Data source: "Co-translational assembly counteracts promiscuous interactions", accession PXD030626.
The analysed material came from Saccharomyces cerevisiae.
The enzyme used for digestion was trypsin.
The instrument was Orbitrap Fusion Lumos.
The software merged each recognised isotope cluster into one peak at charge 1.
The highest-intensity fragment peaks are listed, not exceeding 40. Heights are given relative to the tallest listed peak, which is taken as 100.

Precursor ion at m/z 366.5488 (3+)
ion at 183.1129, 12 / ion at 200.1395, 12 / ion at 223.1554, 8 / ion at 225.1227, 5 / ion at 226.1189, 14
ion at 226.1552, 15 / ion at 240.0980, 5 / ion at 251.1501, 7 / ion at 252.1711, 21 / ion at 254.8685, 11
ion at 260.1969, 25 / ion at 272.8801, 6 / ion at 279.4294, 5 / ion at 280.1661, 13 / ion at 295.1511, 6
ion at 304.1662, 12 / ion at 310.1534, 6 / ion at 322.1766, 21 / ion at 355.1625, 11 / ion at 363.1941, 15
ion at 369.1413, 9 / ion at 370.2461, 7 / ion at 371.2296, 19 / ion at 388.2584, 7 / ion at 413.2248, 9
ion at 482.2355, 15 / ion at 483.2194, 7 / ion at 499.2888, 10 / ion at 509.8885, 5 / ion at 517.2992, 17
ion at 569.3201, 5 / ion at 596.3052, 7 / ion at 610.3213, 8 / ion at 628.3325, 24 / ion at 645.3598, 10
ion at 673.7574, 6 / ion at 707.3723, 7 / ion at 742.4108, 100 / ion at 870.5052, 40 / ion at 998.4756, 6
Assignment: NLKPQEQLK
Est. probability: 99%
Elemental formula: C48H84N14O15; Calculated monoisotopic mass: 1096.6241 Da; Precursor mass error: +0.5 ppm; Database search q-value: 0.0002; Protein's organism: Saccharomyces cerevisiae
Fragment ions: {"260.1969": "y(2)", "388.2584": "y(3)", "517.2992": "y(4)", "645.3598": "y(5)", "742.4108": "y(6)", "870.5052": "y(7)", "370.2461": "y(3)-18", "371.2296": "y(3)-17", "499.2888": "y(4)-18", "628.3325": "y(5)-17", "363.1941": "y(6)-17^2+", "200.1395": "a(2)", "226.1189": "int(PQ)", "226.1552": "int(KP)", "355.1625": "int(PQE)", "483.2194": "int(PQEQ)", "596.3052": "int(PQEQL)"}